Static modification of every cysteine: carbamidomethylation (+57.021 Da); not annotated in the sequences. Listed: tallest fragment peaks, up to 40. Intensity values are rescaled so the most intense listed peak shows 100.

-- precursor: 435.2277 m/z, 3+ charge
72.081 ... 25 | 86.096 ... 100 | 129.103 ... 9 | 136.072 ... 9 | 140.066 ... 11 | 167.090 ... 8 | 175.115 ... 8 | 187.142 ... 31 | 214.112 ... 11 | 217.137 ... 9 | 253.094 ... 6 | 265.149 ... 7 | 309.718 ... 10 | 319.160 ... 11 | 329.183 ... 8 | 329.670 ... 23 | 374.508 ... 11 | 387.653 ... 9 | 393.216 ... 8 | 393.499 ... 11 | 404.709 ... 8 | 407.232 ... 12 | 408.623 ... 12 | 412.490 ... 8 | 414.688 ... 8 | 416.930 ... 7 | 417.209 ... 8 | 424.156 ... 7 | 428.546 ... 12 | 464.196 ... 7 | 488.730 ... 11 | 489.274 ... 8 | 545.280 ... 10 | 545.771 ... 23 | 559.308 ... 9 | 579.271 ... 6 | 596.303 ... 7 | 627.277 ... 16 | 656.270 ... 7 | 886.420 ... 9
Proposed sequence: LTLSYVGNHDGK
Chance of being right: 90%
Molecular formula: C57H90N16O19
Error: +3.4 ppm
Share of listed intensity explained: 42%
Bonds covered: 4 of 11
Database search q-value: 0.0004
Observed mass: 1302.661 Da
Order not fixed by the main ion series: L1-T2, S4-V6, G7-H9, D10-K12
Interpreted peaks: [(72.08, "immonium V"), (86.10, "immonium L/I"), (129.10, "y1-H2O"), (187.14, "a2"), (319.16, "y3"), (424.16, "int GNHD"), (488.73, "y9^2"), (545.28, "y10^2"), (627.28, "y6")]

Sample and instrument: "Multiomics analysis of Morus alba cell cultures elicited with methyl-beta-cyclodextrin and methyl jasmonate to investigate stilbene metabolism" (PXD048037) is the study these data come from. Sample species: Morus alba. Conditions of this sample: material: suspension culture cells; extract: total protein, phenol extraction, tryptic digest. Digestion enzyme: trypsin. MS/MS on 6550 iFunnel Q-TOF LC/MS, fragmentation by CID.